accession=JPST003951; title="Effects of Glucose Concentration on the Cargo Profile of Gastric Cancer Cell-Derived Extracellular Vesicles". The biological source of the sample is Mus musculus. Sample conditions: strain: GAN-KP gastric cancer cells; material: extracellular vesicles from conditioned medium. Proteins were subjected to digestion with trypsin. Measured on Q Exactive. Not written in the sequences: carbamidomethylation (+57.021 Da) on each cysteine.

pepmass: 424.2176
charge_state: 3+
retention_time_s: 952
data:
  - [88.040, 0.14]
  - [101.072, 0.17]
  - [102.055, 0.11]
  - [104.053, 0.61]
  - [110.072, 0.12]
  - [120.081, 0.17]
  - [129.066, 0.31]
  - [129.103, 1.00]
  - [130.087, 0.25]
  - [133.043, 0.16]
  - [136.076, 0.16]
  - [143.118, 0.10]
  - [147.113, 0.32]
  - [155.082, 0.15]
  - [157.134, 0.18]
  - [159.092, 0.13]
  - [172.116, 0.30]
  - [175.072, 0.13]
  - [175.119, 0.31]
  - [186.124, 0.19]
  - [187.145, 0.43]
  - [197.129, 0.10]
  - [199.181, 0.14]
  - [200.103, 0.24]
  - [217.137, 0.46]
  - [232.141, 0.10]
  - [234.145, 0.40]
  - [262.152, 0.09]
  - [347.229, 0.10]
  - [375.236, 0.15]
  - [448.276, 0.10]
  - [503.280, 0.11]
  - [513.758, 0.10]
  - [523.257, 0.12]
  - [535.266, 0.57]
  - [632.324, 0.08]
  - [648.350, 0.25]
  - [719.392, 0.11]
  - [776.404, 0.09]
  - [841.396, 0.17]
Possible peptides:
1. MIGKDYDTLSK (near certain)
Modifications: none; Calculated monoisotopic mass: 1269.6275 Da; Precursor error: +2.7 ppm; Matched intensity: 43%; Cleavages seen: 6 of 10; Protein: BAR/IMD domain-containing adapter protein 2-like 1 (Baiap2l1, Q9DBJ3); Residues: 269-279; Residues the ladder does not order: M1-I2, G3-K4, D5-D7
Fragment assignments: Imm-D at 88.04 | Imm-M at 104.05 | y1-H2O at 129.10 | y1-NH3 at 130.09 | Imm-Y at 136.08 | y1 at 147.11 | a2 at 217.14 | y2 at 234.15 | y3 at 347.23 | y4 at 448.28 | y9²⁺ at 513.76 | y7 at 841.40